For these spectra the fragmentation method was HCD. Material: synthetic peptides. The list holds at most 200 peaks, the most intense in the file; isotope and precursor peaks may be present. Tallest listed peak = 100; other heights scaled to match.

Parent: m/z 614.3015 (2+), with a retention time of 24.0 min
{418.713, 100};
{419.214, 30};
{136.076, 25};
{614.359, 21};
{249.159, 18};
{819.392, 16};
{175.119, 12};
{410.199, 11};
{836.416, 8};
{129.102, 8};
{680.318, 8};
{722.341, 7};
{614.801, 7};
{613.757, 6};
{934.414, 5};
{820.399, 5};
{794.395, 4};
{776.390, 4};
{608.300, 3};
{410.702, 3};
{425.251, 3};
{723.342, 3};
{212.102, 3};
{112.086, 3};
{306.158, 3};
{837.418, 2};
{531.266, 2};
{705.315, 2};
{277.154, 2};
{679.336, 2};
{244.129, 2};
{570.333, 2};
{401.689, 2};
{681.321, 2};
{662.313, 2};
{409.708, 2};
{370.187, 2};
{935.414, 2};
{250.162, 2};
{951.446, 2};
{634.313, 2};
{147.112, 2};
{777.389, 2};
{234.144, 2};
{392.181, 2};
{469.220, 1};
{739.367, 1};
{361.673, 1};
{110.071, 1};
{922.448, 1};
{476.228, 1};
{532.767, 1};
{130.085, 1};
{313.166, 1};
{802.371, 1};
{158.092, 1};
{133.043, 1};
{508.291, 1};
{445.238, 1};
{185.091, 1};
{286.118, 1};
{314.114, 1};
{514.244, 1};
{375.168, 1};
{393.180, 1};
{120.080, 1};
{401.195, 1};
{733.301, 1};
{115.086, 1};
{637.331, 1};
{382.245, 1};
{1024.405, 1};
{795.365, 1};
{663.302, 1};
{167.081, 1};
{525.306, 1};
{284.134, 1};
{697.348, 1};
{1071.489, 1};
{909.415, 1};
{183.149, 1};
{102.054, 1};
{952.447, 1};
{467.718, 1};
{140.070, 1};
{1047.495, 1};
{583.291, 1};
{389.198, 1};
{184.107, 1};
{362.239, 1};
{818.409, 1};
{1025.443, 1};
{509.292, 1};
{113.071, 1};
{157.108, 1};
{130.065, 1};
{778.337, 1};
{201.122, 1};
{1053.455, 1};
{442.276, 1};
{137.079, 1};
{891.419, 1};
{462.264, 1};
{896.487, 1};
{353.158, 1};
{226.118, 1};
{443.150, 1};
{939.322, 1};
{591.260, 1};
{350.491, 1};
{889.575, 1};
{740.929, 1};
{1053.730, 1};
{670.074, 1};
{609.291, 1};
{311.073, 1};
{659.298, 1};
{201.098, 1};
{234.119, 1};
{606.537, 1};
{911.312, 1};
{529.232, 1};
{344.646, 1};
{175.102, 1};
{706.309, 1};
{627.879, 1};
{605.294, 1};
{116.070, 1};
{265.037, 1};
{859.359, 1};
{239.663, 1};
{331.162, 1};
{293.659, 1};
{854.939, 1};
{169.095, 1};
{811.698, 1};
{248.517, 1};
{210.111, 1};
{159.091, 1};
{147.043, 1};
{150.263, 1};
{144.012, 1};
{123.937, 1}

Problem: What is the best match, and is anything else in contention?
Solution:
  YIDPNYRMR (0.99)

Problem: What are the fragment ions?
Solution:
m/z 112.086: immonium R-NH3
m/z 136.076: immonium Y
m/z 137.079: immonium Y M+1
m/z 157.108: y1-H2O
m/z 158.092: y1-NH3
m/z 175.119: y1
m/z 184.107: int(PN-CO)
m/z 212.102: int(PN)
m/z 249.159: a2
m/z 250.162: a2 M+1
m/z 277.154: b2
m/z 306.158: y2
m/z 313.166: y4^2
m/z 361.673: y5-NH3^2
m/z 370.187: y5^2
m/z 375.168: int(PNY)
m/z 392.181: b3
m/z 410.199: y6-NH3^2
m/z 410.702: y6-NH3^2 M+1
m/z 418.713: y6^2
m/z 419.214: y6^2 M+1
m/z 445.238: y3-NH3
m/z 462.264: y3
m/z 467.718: y7-NH3^2
m/z 476.228: y7^2
m/z 531.266: int(PNYR)
m/z 532.767: y8^2
m/z 605.294: precursor-H2O^2
m/z 608.300: y4-NH3
m/z 722.341: y5-NH3
m/z 723.342: y5-NH3 M+1
m/z 739.367: y5
m/z 819.392: y6-NH3
m/z 820.399: y6-NH3 M+1
m/z 836.416: y6
m/z 837.418: y6 M+1
m/z 922.448: b7
m/z 934.414: y7-NH3
m/z 935.414: y7-NH3 M+1
m/z 951.446: y7
m/z 952.447: y7 M+1
m/z 1047.495: y8-NH3

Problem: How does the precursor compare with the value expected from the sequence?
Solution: Error in ppm: +1.5 (calculated m/z 614.3006).

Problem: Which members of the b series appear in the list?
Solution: b2, b3 and b7.

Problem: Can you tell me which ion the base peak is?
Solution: The ion y6^2 accounts for m/z 418.713: the last 6 residues (PNYRMR), charge 2+.